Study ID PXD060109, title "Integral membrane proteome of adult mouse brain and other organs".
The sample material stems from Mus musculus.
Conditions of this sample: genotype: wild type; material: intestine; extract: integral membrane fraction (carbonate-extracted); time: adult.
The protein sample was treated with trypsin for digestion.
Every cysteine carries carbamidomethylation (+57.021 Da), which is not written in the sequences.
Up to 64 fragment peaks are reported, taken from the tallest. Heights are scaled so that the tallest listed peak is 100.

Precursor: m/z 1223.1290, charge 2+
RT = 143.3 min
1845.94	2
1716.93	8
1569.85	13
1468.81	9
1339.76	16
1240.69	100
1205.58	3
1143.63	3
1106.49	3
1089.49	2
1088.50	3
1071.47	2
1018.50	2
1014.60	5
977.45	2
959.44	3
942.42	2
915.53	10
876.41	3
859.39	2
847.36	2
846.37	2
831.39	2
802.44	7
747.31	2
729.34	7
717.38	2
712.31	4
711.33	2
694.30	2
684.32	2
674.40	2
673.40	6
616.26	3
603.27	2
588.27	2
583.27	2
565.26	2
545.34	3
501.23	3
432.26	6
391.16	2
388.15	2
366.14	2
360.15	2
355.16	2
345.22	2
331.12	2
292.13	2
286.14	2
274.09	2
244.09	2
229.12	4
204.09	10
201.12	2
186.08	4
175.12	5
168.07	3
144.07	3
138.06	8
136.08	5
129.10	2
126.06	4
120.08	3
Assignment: LDLGSNEFTEVPEVLEQLSGLR 0.99
Chemical formula: C107H173N27O38 | Calculated mass: 2444.2435 Da | Error: -0.0 ppm | Explained intensity: 75% | Bonds covered: 16 of 21 | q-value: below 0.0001 | From protein: Erbin (Erbin, Q80TH2) | Position in protein: 189-210 | Species: Mus musculus | Residues the ladder does not order: L1-D2, L3-N6, G20-L21
Annotated peaks: y1+ (175.12) | y3+ (345.22) | y4+ (432.26) | y5+ (545.34) | y6+ (673.40) | y7+ (802.44) | y8+ (915.53) | y9+ (1014.60) | y10+ (1143.63) | y11+ (1240.69) | y12+ (1339.76) | y13+ (1468.81) | y14+ (1569.85) | y15+ (1716.93) | y16+ (1845.94) | b2+ (229.12) | b7+ (729.34) | b8+ (876.41) | b9+ (977.45) | b10+ (1106.49) | b11+ (1205.58) | b6-NH3+ (583.27) | b7-H2O+ (711.33) | b7-NH3+ (712.31) | b8-NH3+ (859.39) | b9-H2O+ (959.44) | b10-H2O+ (1088.50) | b10-NH3+ (1089.49) | a2+ (201.12) | NE internal (244.09) | DLG internal (286.14) | SNE internal (331.12) | GSNE internal (388.15) | NEF internal (391.16) | F immonium (120.08)